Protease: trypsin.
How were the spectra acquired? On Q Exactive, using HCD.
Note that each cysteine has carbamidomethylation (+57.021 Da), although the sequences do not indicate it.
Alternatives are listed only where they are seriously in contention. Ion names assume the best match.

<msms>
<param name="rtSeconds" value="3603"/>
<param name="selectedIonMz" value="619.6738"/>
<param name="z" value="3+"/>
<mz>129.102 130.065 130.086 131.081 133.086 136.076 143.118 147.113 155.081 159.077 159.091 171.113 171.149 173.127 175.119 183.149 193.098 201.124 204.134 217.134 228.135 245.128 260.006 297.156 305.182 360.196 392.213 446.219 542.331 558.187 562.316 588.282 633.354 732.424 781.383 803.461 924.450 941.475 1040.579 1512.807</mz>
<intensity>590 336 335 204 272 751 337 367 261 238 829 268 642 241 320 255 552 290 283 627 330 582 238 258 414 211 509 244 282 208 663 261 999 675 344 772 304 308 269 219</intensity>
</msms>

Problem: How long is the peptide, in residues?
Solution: Length: 20 residues.

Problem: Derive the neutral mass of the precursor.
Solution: That works out to 1856.000 Da: (m/z − 1.00728) × 3.

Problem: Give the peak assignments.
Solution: 129.102 is y_1-H2O; 130.086 is y_1-NH3; 131.081 is a_2; 147.113 is y_1; 159.077 is b_2; 204.134 is y_2; 228.135 is int(VAG); 305.182 is y_3; 392.213 is y_4; 562.316 is y_6; 633.354 is y_7; 732.424 is y_8; 803.461 is y_9; 924.450 is b_10-NH3; 941.475 is b_10

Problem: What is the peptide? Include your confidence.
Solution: GTSGPIVTNNLAVAGLSTGK (confidence 99%)